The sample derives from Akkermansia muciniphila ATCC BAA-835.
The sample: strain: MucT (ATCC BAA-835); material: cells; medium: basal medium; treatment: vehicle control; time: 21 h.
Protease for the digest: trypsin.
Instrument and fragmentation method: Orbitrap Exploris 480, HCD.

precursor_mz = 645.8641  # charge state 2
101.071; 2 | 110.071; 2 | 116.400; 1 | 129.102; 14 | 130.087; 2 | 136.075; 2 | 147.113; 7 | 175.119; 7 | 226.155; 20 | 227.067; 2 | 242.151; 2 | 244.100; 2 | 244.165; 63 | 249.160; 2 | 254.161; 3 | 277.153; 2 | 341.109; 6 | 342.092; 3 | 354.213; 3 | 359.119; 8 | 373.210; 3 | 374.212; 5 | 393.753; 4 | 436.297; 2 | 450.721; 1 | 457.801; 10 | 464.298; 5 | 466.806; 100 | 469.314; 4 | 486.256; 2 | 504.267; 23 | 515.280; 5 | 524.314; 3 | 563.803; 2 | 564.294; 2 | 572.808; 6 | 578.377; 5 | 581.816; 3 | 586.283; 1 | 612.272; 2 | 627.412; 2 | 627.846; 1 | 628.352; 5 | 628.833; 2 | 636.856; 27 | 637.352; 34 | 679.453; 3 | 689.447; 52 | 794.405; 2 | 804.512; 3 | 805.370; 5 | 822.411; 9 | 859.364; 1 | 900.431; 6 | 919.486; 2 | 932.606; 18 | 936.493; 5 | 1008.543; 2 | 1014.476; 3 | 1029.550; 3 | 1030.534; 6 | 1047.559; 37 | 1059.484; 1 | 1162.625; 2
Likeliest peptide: QDDPRPLPKPK (high, 99%)
Mods: none
Calculated mass: 1289.7092 Da
Precursor error: +3.5 ppm
Share of listed intensity explained: 78%
Bond coverage: 6 of 10
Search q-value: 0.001
Species: Akkermansia muciniphila
Observed mass: 1289.714 Da
Specificity: one end was not made by the enzyme
Order taken from the database: Q1-D2, P4-R5, P6-L7, P8-K9
Marked peaks: 147.113 is y1 | 244.165 is y2 | 469.314 is y4 | 679.453 is y6 | 932.606 is y8 | 466.806 is y8++ | 524.314 is y9++ | 359.119 is b3 | 612.272 is b5 | 822.411 is b7 | 1047.559 is b9 | 572.808 is b10++ | 129.102 is y1-H2O | 130.087 is y1-NH3 | 226.155 is y2-H2O | 227.067 is b2-NH3 | 341.109 is b3-H2O | 342.092 is b3-NH3 | 1029.550 is b9-H2O | 1030.534 is b9-NH3 | 515.280 is b9-H2O++ | 563.803 is b10-H2O++ | 564.294 is b10-NH3++ | 101.071 is a1 | 636.856 is precursor-H2O++ | 637.352 is precursor-NH3++ | 254.161 is int. PR | 464.298 is int. PRPL | 689.447 is int. PRPLPK